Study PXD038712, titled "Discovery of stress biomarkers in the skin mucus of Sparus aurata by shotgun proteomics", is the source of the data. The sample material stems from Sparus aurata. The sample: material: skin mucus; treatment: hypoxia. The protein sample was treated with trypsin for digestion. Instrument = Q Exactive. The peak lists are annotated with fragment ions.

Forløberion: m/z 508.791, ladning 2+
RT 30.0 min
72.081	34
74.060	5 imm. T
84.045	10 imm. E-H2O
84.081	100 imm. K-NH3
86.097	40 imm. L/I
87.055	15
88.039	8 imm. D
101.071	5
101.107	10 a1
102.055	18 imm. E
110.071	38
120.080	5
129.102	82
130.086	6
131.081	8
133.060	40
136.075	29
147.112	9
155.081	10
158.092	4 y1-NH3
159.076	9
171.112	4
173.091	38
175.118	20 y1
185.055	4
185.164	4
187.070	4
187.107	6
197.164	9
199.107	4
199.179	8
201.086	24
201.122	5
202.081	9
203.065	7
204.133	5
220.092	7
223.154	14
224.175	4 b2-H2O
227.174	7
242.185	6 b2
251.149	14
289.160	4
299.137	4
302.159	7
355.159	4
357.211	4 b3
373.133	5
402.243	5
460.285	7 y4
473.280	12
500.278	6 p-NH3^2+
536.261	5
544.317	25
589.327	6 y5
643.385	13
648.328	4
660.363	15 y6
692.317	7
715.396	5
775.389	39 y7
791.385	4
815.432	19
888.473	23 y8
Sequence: KLDAELTAR (secure, 99%)
Molecular formula: C43H77N13O15 | Monoisotopic mass: 1015.5662 Da | Intensity explained: 36% | Cleavages seen: 6 of 8 | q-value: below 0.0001 | Taxon: Sparus aurata
Apparently also in the isolation window: AEGDVAALNR [z=2] - b2 201.09, y2 289.16, b4 373.13, y3 402.24, y4 473.28, y5 544.32, y6 643.39, y8 815.43